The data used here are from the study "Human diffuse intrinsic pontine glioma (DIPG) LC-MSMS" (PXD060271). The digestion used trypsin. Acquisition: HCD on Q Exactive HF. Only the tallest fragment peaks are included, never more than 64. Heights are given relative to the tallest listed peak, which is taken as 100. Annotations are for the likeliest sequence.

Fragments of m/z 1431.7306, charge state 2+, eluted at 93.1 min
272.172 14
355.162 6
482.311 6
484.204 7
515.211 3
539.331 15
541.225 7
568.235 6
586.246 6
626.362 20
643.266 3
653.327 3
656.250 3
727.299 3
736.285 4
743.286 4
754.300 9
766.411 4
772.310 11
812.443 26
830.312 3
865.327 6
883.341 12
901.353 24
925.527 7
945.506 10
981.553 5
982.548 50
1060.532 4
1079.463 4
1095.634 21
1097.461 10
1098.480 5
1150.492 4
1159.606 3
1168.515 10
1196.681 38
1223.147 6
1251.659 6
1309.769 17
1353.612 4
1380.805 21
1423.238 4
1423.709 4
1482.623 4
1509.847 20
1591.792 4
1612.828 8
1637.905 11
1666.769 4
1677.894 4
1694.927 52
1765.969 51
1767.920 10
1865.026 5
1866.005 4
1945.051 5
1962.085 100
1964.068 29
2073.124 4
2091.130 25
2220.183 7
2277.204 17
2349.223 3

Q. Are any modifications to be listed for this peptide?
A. Nope.

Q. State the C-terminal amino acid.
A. The residue is arginine (R).

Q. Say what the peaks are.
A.
272.172  y2
482.311  y4
539.331  y5
626.362  y6
812.443  y7
925.527  y8
982.548  y9
1095.634  y10
1196.681  y11
1309.769  y12
1380.805  y13
1509.847  y14
1637.905  y15
1694.927  y16
1765.969  y17
1865.026  y18
1962.085  y19
981.553  y19^2+
2091.130  y20
2220.183  y21
2277.204  y22
1223.147  y24^2+
1251.659  y25^2+
515.211  b6
586.246  b7
643.266  b8
772.310  b9
901.353  b10
1168.515  b13
1353.612  b15
1482.623  b16
1666.769  b18
1677.894  y16-NH3
1945.051  y19-NH3
2073.124  y20-H2O
568.235  b7-H2O
754.300  b9-H2O
883.341  b10-H2O
1079.463  b12-H2O
1150.492  b13-H2O
355.162  internal PAGE
484.204  internal PAGEE

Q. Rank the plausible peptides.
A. ASSDGPAGEEPVAGQEALTLGLWSGPLPR
Confidence: 0.99
Runners-up: nothing close

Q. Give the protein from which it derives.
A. Ribonucleases P/MRP protein subunit POP1 (POP1, Q99575), residues 926 to 954.

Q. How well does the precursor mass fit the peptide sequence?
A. The theoretical m/z is 1431.7171, which gives an error of +9.5 ppm.